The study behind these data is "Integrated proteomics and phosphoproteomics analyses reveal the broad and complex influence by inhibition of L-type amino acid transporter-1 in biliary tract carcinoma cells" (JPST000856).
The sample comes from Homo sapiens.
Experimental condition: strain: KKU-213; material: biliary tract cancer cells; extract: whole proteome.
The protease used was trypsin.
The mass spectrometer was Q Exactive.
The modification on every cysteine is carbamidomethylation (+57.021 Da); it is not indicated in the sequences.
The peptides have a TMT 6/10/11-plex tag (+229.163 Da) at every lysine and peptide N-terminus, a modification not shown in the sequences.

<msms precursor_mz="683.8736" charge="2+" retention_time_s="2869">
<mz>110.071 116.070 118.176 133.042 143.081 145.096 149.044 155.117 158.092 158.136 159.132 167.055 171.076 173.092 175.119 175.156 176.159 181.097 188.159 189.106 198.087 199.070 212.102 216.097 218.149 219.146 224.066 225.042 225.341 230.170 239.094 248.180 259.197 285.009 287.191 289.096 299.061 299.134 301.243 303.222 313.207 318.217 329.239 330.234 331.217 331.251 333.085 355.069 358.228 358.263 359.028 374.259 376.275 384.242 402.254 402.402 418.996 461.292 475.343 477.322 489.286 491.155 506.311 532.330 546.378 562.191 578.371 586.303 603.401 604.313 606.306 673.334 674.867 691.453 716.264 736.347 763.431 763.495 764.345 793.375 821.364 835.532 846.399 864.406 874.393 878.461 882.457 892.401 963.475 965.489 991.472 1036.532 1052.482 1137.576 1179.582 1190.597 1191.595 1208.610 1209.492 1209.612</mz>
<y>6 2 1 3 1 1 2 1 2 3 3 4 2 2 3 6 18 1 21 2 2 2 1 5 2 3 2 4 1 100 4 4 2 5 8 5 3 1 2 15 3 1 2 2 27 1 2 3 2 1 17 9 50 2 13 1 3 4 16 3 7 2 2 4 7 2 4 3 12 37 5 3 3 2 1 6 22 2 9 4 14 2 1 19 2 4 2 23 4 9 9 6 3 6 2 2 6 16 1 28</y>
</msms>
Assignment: TASDCGAVK, confident
Calculated monoisotopic mass: 1365.7328 Da | Error: -0.1 ppm | Share of listed intensity explained: 62% | Backbone bonds with an ion: 8 of 8 | Taxon: Homo sapiens | Order taken from the database: none
Annotated peaks: 230.170 is whole tag, 376.275 is y1+, 604.313 is b4+, 331.217 is b1+, 892.401 is b7+, 763.431 is y5+, 864.406 is a7+, 475.343 is y2+, 303.222 is a1+, 821.364 is b6+, 402.254 is b2+, 603.401 is y4+, 374.259 is a2+, 991.472 is b8+, 764.345 is b5+, 965.489 is y7+, 489.286 is b3+, 546.378 is y3+, 1036.532 is y8+, 736.347 is a5+, 289.096 is internal CGA, 963.475 is a8+, 878.461 is y6+, 793.375 is a6+, 461.292 is a3+, 586.303 is b4-H2O+, 674.867 is precursor-H2O++, 133.042 is immonium C(cam), 333.085 is internal DCG, 874.393 is b7-H2O+, 384.242 is b2-H2O+, 358.263 is y1-H2O+